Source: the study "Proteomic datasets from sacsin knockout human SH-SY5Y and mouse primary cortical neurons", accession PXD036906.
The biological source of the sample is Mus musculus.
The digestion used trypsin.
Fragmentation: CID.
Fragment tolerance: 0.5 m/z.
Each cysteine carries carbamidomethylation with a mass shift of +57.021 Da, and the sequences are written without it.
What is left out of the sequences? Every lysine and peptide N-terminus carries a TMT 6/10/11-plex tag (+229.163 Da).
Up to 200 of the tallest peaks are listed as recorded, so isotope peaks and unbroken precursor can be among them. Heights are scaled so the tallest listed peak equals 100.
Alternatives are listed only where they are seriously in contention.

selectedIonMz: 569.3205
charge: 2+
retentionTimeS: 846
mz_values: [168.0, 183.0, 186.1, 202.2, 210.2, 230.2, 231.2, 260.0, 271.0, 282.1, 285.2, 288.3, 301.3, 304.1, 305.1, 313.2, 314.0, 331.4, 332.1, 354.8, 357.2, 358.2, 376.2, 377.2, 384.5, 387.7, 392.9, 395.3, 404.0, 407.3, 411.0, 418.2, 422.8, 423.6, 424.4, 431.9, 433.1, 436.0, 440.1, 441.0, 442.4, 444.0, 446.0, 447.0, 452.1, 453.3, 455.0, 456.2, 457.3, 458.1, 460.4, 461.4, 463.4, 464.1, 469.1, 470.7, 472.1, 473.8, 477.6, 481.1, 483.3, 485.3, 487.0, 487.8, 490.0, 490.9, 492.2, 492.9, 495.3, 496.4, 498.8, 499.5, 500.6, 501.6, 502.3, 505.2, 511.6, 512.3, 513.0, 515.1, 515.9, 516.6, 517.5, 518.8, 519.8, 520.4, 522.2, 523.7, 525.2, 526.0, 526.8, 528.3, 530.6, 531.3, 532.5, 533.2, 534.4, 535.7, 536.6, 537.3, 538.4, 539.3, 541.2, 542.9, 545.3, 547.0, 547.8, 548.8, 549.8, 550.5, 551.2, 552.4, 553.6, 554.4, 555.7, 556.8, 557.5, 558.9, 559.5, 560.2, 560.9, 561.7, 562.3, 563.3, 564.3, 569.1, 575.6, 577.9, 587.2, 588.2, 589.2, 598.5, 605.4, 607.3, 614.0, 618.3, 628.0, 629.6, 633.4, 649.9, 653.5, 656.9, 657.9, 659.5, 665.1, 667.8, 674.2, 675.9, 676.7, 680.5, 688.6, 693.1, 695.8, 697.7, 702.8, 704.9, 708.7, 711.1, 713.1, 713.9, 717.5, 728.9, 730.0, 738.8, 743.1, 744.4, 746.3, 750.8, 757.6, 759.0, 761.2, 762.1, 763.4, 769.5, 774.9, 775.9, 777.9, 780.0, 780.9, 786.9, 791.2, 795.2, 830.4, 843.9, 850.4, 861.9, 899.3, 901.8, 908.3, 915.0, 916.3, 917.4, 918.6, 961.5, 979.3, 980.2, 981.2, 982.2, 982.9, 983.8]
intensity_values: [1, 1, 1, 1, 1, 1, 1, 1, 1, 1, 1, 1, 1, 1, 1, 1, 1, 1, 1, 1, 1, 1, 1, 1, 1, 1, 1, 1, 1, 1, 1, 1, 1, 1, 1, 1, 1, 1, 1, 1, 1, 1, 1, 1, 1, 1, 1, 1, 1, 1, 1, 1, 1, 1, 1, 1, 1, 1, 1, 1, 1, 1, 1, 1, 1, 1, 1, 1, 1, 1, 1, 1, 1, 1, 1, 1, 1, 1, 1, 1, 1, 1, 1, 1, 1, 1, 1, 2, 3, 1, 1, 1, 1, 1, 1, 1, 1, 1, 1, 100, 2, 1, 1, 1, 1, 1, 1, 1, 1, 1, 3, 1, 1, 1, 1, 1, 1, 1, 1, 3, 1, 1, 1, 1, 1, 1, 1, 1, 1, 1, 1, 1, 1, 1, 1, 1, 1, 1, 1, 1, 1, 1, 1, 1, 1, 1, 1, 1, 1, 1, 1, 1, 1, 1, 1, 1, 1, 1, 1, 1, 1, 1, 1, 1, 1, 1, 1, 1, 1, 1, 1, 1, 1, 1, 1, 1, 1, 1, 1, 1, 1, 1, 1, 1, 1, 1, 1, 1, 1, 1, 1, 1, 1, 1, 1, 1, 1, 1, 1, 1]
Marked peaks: b3 (551.2) | p-H2O++ (560.2)
ID: M(ox)SSPGGK - tentative, 60%